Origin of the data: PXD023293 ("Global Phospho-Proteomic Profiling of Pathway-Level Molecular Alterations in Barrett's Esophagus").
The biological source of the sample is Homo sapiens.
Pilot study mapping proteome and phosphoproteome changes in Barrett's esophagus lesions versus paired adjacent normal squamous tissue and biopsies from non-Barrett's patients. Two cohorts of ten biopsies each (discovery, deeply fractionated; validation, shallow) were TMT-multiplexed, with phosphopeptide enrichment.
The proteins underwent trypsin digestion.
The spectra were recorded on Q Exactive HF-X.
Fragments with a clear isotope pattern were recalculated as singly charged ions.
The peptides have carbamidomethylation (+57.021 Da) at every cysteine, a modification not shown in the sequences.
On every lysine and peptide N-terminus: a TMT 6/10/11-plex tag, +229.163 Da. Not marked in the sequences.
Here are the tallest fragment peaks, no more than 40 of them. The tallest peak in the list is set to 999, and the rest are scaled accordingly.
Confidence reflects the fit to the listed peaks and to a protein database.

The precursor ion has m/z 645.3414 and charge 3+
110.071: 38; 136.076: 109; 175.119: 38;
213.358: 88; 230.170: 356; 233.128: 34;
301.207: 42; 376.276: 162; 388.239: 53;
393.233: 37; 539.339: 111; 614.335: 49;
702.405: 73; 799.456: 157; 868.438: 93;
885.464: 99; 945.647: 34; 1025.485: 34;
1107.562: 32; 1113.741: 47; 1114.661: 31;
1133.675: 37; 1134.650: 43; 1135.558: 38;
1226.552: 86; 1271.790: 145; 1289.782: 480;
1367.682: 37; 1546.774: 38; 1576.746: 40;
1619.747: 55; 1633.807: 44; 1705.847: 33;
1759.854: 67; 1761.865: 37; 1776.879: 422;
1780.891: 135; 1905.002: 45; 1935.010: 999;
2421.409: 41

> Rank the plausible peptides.
ASPERDYSPYYK, 99%

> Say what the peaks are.
136.08 immonium Y, 230.17 intact tag, 301.21 b1, 376.28 y1, 388.24 b2, 539.34 y2, 614.34 b4, 702.41 y3, 799.46 y4, 868.44 b6-NH3, 885.46 b6, 1107.56 a8, 1135.56 b8, 1546.77 y10, 1633.81 y11

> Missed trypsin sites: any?
No cut occurred after R5, so the count is 1.